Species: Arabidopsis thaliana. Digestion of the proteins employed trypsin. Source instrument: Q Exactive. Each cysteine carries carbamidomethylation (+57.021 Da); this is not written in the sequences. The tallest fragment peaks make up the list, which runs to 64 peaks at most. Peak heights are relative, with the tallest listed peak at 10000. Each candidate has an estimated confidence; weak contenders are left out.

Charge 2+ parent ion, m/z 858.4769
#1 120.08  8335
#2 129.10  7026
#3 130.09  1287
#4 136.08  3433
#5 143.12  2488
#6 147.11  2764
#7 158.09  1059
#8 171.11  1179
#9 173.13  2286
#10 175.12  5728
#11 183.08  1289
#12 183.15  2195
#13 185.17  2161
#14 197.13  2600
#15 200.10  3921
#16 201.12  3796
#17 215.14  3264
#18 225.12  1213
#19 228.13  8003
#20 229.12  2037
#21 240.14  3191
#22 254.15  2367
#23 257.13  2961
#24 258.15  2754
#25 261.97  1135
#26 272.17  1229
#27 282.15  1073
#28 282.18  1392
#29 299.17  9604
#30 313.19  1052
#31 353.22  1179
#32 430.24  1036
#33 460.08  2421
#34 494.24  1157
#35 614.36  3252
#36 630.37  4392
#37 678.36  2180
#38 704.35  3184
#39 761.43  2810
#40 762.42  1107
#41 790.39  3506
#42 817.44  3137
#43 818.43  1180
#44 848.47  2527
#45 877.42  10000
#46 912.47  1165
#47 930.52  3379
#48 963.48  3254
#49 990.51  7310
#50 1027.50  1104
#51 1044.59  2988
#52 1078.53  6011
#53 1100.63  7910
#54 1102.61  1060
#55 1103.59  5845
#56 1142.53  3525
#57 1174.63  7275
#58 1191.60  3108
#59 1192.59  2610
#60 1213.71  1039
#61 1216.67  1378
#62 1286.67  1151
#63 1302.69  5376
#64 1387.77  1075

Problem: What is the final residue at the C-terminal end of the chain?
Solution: Arginine (R).

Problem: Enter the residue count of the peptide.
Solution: A total of 17 residues.

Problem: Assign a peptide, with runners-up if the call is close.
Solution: GVTASSIGLLLQACGLR
Reliability: 90%

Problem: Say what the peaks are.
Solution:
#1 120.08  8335 ?
#2 129.10  7026 a2
#3 130.09  1287 ?
#4 136.08  3433 ?
#5 143.12  2488 ?
#6 147.11  2764 ?
#7 158.09  1059 y1-NH3
#8 171.11  1179 ?
#9 173.13  2286 ?
#10 175.12  5728 y1
#11 183.08  1289 ?
#12 183.15  2195 ?
#13 185.17  2161 ?
#14 197.13  2600 ?
#15 200.10  3921 ?
#16 201.12  3796 ?
#17 215.14  3264 ?
#18 225.12  1213 ?
#19 228.13  8003 ?
#20 229.12  2037 ?
#21 240.14  3191 b3-H2O
#22 254.15  2367 ?
#23 257.13  2961 ?
#24 258.15  2754 b3
#25 261.97  1135 ?
#26 272.17  1229 ?
#27 282.15  1073 ?
#28 282.18  1392 ?
#29 299.17  9604 ?
#30 313.19  1052 ?
#31 353.22  1179 ?
#32 430.24  1036 ?
#33 460.08  2421 ?
#34 494.24  1157 ?
#35 614.36  3252 ?
#36 630.37  4392 ?
#37 678.36  2180 ?
#38 704.35  3184 y6
#39 761.43  2810 ?
#40 762.42  1107 ?
#41 790.39  3506 ?
#42 817.44  3137 y7
#43 818.43  1180 ?
#44 848.47  2527 ?
#45 877.42  10000 ?
#46 912.47  1165 ?
#47 930.52  3379 y8
#48 963.48  3254 ?
#49 990.51  7310 ?
#50 1027.50  1104 ?
#51 1044.59  2988 ?
#52 1078.53  6011 ?
#53 1100.63  7910 y10
#54 1102.61  1060 ?
#55 1103.59  5845 ?
#56 1142.53  3525 ?
#57 1174.63  7275 ?
#58 1191.60  3108 ?
#59 1192.59  2610 ?
#60 1213.71  1039 y11
#61 1216.67  1378 ?
#62 1286.67  1151 ?
#63 1302.69  5376 ?
#64 1387.77  1075 y13